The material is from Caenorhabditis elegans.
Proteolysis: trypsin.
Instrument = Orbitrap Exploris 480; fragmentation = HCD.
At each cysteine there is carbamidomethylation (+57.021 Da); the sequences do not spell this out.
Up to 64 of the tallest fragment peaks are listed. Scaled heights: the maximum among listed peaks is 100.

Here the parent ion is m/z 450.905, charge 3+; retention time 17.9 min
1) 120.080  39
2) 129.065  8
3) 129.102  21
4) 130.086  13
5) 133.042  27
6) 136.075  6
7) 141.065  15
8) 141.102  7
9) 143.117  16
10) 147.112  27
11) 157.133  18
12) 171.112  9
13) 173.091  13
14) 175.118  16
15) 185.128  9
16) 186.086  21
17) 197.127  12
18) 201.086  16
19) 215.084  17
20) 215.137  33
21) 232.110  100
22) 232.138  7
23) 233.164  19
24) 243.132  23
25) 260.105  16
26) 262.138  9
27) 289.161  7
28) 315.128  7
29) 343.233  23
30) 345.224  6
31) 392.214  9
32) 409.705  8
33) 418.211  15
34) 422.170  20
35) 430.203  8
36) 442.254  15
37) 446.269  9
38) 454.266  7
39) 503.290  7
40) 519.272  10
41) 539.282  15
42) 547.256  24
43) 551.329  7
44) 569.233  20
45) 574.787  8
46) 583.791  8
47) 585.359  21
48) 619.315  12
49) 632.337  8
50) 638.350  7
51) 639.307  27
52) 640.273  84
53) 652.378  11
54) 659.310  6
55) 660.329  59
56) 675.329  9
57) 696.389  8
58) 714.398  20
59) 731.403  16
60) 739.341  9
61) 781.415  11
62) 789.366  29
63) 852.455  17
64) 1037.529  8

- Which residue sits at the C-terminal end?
  Residue: arginine (R).

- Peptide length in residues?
  Number of residues: 12.

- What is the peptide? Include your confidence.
  IAEGQAETFTKR
Estimated probability: 99%
Close rivals: none close

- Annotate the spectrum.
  {"175.12": "y1", "551.33": "y4", "652.38": "y5", "781.42": "y6", "852.46": "y7", "1037.53": "y9", "519.27": "y9(2+)", "583.79": "y10(2+)", "619.32": "y11(2+)", "185.13": "b2", "418.21": "y7-NH3(2+)", "574.79": "y10-H2O(2+)", "157.13": "a2", "120.08": "imm(F)"}